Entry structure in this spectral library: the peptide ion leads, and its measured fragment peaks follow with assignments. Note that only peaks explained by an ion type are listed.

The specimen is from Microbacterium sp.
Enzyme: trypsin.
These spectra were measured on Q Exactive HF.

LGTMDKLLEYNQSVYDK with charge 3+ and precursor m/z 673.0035
143.12 : 26 a2
147.11 : 87 y1
159.08 : 25 int. GT
171.11 : 97 b2
187.11 : 24 int. SV
243.11 : 27 int. NQ
262.14 : 68 y2
425.20 : 100 y3
524.27 : 35 y4
611.31 : 40 y5
853.40 : 39 y7
1016.47 : 76 y8
1145.52 : 37 y9
Match confidence: 0.99

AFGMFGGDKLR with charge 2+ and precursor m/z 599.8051
84.08 : 4 imm. K-NH3
86.10 : 100 imm. L/I
104.05 : 14 imm. M
120.08 : 69 imm. F
161.07 : 5 int. GM-CO
175.12 : 14 y1
189.07 : 5 int. GM
191.12 : 55 a2
205.10 : 5 int. FG
219.11 : 21 b2
276.13 : 45 b3
288.20 : 2 y2
336.14 : 5 int. FGM
407.18 : 2 b4
416.30 : 15 y3
588.35 : 7 y5
645.37 : 41 y6
792.44 : 47 y7
923.48 : 7 y8
980.50 : 41 y9
Match confidence: 0.99